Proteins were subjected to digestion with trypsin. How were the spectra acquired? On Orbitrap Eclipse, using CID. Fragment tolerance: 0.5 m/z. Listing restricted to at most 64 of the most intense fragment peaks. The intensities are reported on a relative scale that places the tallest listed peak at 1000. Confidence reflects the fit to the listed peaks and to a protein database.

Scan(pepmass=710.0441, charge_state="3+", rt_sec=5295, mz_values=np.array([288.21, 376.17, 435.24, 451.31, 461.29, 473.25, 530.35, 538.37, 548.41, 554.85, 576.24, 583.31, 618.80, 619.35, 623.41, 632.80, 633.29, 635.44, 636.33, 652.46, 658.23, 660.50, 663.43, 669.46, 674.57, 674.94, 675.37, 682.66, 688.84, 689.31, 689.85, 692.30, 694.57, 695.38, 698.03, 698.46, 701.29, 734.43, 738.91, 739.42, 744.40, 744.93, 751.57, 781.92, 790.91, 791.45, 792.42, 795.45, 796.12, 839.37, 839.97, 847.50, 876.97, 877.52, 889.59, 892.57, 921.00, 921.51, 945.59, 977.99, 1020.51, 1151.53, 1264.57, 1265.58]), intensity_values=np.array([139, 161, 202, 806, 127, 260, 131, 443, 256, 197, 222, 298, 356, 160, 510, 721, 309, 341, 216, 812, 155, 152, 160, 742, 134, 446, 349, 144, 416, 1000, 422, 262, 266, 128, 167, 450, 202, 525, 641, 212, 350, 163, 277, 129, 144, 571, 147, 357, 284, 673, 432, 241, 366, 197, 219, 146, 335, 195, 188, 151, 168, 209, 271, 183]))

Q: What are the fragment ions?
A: {"435.24": "b4", "451.31": "y1", "538.37": "y2", "548.41": "b5", "576.24": "b10²⁺", "632.80": "b11²⁺", "652.46": "y3", "663.43": "b6", "689.31": "b12²⁺", "738.91": "b13²⁺", "751.57": "y4", "790.91": "y11²⁺", "796.12": "b14²⁺", "839.37": "b15²⁺", "847.50": "y12²⁺ or y5-NH3", "1151.53": "b10", "1264.57": "b11", "1265.58": "b11 13C"}

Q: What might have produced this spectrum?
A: M(ox)EASLDDPYILIVNSK(tmtpro), probability 99%